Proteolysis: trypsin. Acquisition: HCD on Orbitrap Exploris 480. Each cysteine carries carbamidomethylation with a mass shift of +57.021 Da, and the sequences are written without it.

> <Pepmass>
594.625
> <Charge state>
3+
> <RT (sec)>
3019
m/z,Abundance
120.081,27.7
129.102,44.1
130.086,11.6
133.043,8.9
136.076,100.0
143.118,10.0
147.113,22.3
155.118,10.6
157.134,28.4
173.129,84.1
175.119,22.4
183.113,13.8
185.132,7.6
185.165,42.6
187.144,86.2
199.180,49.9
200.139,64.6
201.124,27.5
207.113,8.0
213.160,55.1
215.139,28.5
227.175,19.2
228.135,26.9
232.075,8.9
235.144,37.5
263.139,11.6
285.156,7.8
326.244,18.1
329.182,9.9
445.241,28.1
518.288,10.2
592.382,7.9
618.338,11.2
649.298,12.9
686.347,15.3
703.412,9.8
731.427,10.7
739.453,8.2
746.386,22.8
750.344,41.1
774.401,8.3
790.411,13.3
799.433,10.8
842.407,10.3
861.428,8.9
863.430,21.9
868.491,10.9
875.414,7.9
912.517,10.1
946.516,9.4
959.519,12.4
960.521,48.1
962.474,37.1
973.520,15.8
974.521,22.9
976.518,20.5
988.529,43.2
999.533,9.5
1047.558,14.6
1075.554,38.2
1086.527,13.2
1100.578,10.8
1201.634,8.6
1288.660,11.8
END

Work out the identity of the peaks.
120.081 [imm(F)]; 129.102 [y1-H2O]; 130.086 [y1-NH3]; 133.043 [imm(C(cam))]; 136.076 [imm(Y)]; 147.113 [y1]; 235.144 [a2]; 263.139 [b2]; 592.382 [y5]; 739.453 [y6]; 868.491 [y7]; 999.533 [y8]; 1100.578 [y9]; 1201.634 [y10]; 1288.660 [y11]

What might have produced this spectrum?
VYACSTTMEFFGLKK, 99%

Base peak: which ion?
m/z 136.076 is due to imm(Y), that is, the immonium ion of tyrosine.